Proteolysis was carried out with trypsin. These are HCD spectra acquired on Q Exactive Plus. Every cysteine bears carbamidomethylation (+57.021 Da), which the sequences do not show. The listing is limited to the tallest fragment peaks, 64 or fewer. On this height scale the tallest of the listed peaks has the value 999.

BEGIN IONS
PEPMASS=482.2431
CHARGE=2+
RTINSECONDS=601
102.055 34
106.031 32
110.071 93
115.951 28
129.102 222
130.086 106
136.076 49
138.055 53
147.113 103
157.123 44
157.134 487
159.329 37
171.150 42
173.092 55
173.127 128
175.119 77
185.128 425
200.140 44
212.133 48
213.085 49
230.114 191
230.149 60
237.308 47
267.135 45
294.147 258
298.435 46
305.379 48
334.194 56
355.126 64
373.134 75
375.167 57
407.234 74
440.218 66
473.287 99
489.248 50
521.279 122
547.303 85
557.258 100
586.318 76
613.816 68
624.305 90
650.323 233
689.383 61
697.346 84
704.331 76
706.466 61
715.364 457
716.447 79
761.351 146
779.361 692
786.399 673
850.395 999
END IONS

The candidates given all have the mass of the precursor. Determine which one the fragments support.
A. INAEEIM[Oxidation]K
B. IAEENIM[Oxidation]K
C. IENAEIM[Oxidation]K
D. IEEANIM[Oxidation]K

The answer is B. In terms of matched b and y ions, the counts are 5 for A, 9 for B, 5 for C and 6 for D.

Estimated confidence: very strong
What each peak is: immonium E at 102.055, y1-H2O at 129.102, y1-NH3 at 130.086, y1 at 147.113, a2 at 157.134, b2 at 185.128, y2-CH4SO at 230.149, y2 at 294.147, internal EEN-H2O at 355.126, internal EEN at 373.134, internal NIM[Oxidation] at 375.167, y3 at 407.234, y4 at 521.279, b5 at 557.258, y5-CH4SO at 586.318, y5 at 650.323, y6-CH4SO at 715.364, y6-H2O at 761.351, y6 at 779.361, y7-CH4SO at 786.399, y7 at 850.395